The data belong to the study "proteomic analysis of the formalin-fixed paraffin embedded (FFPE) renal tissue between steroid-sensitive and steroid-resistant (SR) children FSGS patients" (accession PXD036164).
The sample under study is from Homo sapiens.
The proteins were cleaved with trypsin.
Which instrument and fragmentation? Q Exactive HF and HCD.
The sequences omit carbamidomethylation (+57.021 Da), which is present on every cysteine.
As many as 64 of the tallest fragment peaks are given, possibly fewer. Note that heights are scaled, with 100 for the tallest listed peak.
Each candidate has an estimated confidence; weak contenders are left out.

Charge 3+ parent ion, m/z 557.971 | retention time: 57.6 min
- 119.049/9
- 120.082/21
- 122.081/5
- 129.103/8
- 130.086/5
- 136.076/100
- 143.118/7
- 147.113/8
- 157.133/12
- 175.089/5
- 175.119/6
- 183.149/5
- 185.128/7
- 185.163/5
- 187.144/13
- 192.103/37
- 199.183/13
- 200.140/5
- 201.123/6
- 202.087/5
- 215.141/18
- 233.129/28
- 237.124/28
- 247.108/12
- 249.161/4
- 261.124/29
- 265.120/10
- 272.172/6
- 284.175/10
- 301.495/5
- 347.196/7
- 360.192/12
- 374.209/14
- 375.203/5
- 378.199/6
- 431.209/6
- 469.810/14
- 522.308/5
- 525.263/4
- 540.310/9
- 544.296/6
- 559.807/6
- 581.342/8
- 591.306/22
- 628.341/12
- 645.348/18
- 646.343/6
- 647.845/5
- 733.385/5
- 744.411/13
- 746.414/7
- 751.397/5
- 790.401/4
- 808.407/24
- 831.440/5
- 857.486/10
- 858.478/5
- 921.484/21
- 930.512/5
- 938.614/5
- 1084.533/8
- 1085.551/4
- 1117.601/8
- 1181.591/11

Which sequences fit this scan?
{"YTLLPYLYTLM(ox)HK": "firm"}

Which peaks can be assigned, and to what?
129.10 (y1-H2O), 130.09 (y1-NH3), 136.08 (imm. Y), 147.11 (y1), 187.14 (internal-TL-CO), 215.14 (internal-TL), 233.13 (internal-PY-CO), 237.12 (a2), 247.11 (b2-H2O), 261.12 (internal-PY), 265.12 (b2), 284.18 (y2), 360.19 (b3-H2O), 374.21 (internal-LPY), 378.20 (b3), 431.21 (y3), 544.30 (y4), 581.34 (y5-CH4SO), 591.31 (y9++), 645.35 (y5), 647.85 (y10++), 733.39 (b6-H2O), 744.41 (y6-CH4SO), 746.41 (y12-NH3++), 751.40 (b6), 790.40 (y6-H2O), 808.41 (y6), 857.49 (y7-CH4SO), 921.48 (y7), 1084.53 (y8), 1117.60 (y9-CH4SO), 1181.59 (y9)

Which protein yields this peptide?
Probable maltase-glucoamylase 2 (MGAM2, Q2M2H8), residues 1567 to 1579 (other genes whose proteins hold it: 1).

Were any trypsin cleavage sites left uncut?
No missed sites.